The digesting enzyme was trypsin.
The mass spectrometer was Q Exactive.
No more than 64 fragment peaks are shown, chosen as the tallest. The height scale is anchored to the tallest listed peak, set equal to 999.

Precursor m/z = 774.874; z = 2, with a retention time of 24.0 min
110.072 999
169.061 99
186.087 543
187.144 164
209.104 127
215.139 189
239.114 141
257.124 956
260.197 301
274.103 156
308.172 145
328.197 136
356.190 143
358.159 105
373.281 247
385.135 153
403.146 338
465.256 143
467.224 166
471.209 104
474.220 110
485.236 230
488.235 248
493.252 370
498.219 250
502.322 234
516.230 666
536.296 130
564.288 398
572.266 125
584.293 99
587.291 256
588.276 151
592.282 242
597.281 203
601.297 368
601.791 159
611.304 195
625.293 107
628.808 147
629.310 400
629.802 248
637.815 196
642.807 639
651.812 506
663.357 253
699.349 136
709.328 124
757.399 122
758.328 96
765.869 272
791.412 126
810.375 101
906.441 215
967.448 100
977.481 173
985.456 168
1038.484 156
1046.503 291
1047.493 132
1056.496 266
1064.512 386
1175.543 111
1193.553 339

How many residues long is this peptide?
Residue count: 15.

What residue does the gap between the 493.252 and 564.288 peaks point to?
The interval measures 71.036 and matches alanine (A), residue mass 71.037.

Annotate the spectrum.
485.236	y(4)
572.266	y(5)
758.328	y(7)
985.456	y(9)
1056.496	y(10)
1193.553	y(11)
597.281	y(11)^2+
186.087	b(2)
257.124	b(3)
356.190	b(4)
493.252	b(5)
564.288	b(6)
663.357	b(7)
791.412	b(8)
906.441	b(9)
977.481	b(10)
1064.512	b(11)
651.812	b(13)^2+
467.224	y(4)-H2O
625.293	y(6)-H2O
967.448	y(9)-H2O
1038.484	y(10)-H2O
1175.543	y(11)-H2O
588.276	y(11)-H2O^2+
637.815	y(12)-H2O^2+
169.061	b(2)-NH3
239.114	b(3)-H2O
1046.503	b(11)-H2O
1047.493	b(11)-NH3
592.282	b(12)-H2O^2+
642.807	b(13)-H2O^2+
699.349	b(14)-H2O^2+
328.197	a(4)
465.256	a(5)
536.296	a(6)
765.869	precursor-H2O^2+
187.144	TL-CO internal
209.104	HA internal
215.139	TL internal
274.103	DAS internal
308.172	AVH internal
110.072	imm. H

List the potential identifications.
GQAVHAVQDASHTLD (confidence 99%)

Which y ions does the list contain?
y4, y5, y7, y9, y10 and y11.

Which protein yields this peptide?
N-acetylmuramoyl-L-alanine amidase (Cell wall hydrolase) (Autolysin) (FRAAL2794, Q0RM14), residues 59 to 73.